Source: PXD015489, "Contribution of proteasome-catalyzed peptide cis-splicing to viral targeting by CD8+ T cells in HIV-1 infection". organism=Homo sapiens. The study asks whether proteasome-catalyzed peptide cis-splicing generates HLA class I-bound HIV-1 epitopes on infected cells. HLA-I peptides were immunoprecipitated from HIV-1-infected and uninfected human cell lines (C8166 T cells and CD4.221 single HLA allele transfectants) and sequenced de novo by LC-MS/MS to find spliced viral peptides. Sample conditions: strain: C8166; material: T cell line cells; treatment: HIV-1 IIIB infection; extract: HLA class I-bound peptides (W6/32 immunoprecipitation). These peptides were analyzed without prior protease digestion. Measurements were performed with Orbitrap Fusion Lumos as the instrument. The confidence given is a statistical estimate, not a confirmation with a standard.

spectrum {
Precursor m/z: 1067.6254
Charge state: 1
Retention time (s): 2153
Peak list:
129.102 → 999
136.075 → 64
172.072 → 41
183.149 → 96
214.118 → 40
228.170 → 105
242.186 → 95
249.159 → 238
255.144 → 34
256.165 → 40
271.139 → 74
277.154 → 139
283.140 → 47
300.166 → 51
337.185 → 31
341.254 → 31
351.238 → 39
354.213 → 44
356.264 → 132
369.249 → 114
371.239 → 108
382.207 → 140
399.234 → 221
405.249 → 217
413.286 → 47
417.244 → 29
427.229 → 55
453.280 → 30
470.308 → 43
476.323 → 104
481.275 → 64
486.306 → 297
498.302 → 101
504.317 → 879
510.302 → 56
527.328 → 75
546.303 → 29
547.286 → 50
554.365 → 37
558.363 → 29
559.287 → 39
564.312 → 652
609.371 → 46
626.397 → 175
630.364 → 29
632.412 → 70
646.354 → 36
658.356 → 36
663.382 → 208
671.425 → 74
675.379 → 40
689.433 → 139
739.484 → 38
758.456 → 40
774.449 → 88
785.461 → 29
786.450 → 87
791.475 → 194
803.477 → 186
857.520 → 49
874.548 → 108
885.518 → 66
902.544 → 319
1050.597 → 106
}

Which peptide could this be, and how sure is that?
YLKVKGNVF - 99%

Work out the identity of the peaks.
136.075 immonium Y; 172.072 int(GN); 214.118 int(NV); 228.170 int(KV); 242.186 int(LK); 249.159 a2; 271.139 int(GNV); 277.154 b2; 300.166 int(KGN); 341.254 int(LKV); 356.264 int(KVK); 399.234 int(VKGN); 405.249 b3; 413.286 int(KVKG); 476.323 a4; 486.306 b4-H2O; 504.317 b4; 547.286 y5-NH3; 564.312 y5; 632.412 b5; 646.354 y6-NH3; 663.382 y6; 671.425 b6-H2O; 689.433 b6; 774.449 y7-NH3; 785.461 b7-H2O; 786.450 b7-NH3; 791.475 y7; 803.477 b7; 874.548 a8; 885.518 b8-NH3; 902.544 b8; 1050.597 parent-NH3